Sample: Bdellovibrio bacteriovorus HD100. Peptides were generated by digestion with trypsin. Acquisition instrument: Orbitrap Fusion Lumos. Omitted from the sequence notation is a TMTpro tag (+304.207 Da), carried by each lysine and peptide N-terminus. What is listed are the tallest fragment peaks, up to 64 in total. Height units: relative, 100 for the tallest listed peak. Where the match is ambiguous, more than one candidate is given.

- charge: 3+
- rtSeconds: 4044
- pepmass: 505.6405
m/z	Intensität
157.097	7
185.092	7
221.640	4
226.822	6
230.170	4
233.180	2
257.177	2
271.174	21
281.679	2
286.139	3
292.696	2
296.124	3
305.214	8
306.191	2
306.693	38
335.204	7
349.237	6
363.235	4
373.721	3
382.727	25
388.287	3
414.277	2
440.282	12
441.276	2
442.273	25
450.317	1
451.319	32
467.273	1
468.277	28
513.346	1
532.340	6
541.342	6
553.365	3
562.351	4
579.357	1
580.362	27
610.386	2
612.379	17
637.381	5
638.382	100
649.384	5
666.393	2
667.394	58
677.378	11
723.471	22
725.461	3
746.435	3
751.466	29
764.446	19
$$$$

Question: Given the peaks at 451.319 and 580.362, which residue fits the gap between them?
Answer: Subtraction gives 129.043, which matches the residue mass of glutamate (E) (129.043).

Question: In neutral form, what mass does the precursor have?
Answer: Neutral mass = 3 × (m/z − 1.00728) = 1513.900 Da.

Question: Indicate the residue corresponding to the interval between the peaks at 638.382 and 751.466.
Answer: Subtraction gives 113.084, which matches the residue mass of leucine or isoleucine (L/I) (113.084).

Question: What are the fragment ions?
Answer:
  451.32 y1 +K
  580.36 y2 +E
  667.39 y3 +S
  764.45 y4 +P
  382.73 y4++
  468.28 b1 +Y
  638.38 b3 +LG
  751.47 b4 +L
  562.35 y2-H2O
  281.68 y2-H2O++
  649.38 y3-H2O
  746.44 y4-H2O
  373.72 y4-H2O++
  440.28 a1
  553.37 a2
  610.39 a3
  723.47 a4
  157.10 int(PS-CO)
  185.09 int(PS)
  305.21 tag ion

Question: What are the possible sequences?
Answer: YLGLPSEK
Confidence: very high

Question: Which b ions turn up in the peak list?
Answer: b1, b3 and b4.